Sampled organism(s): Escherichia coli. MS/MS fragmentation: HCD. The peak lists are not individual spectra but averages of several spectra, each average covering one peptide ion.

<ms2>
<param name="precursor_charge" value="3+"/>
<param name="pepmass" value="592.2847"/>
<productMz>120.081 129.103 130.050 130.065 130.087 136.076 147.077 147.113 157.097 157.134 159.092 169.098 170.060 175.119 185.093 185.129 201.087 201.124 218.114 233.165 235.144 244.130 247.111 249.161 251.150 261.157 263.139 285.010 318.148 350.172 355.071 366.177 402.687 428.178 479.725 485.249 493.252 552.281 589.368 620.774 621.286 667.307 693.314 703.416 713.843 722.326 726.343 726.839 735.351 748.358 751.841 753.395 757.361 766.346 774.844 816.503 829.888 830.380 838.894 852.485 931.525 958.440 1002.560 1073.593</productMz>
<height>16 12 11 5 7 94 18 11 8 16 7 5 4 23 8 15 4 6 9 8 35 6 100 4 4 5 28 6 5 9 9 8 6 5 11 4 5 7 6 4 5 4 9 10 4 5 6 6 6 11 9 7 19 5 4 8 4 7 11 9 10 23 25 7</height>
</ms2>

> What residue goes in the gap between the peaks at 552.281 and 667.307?
The residue matching the gap of 115.026 is aspartate (D), residue mass 115.027.

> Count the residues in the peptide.
The peptide has 15 residues.

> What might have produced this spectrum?
PSDQLYLPGHDYVDR (confidence 0.99)

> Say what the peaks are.
Imm-Y	136.076
a2	157.097
y1	175.119
b2	185.093
y6²⁺	402.687
b4	428.178
y8²⁺	479.725
y4	552.281
y5	667.307
y8	958.440

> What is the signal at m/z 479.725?
Peak at m/z 479.725, assigned y8²⁺: the last 8 residues (PGHDYVDR), charge 2+.

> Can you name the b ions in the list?
b2 and b4.